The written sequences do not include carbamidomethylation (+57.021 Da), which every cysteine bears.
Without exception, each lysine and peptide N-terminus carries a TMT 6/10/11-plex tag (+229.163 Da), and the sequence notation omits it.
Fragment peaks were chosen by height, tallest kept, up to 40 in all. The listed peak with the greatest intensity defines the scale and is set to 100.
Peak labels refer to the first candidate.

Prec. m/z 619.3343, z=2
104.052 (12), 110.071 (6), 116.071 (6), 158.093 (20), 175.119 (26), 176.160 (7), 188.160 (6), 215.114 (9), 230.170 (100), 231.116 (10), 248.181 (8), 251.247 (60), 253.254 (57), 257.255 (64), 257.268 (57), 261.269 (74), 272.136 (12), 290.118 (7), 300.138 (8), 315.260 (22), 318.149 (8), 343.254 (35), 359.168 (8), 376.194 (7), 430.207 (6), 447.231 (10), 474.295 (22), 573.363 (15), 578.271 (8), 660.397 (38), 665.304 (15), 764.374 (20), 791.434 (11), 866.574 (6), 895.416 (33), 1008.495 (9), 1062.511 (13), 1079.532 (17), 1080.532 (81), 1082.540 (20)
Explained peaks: 175.119 is y1 +R; 376.194 is y4 +SGG; 447.231 is y5 +A; 578.271 is y6 +M; 665.304 is y7 +S; 764.374 is y8 +V; 895.416 is y9 +M; 343.254 is b1 +L; 474.295 is b2 +M; 573.363 is b3 +V; 660.397 is b4 +S; 791.434 is b5 +M; 158.093 is y1-NH3; 215.114 is y2-NH3; 272.136 is y3-NH3; 359.168 is y4-NH3; 430.207 is y5-NH3; 315.260 is a1; 290.118 is int SMA; 300.138 is int MVS-H2O; 318.149 is int MVS; 104.052 is imm M; 230.170 is tag ion
Candidate peptides:
1. LMVSMASGGR [99%]
Molecular formula: C48[13C]4H93N14[15N]O15S2; Precursor error: +1.5 ppm; Intensity explained: 47%; Backbone bonds with an ion: 7 of 9; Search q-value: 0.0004; Neutral mass: 1236.654 Da; Stretches of unproven order: S7-G9

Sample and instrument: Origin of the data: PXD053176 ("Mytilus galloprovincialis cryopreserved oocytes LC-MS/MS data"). The analysed material came from Mytilus galloprovincialis. Conditions of this sample: material: oocytes; multiplexed conditions: seawater control, DMSO 1.5 M, ethylene glycol 1.5 M, each cryoprotectant with flash freezing or monitored slow freezing; fraction: 8. The protease here was trypsin. Analysis was carried out on LTQ Orbitrap Elite.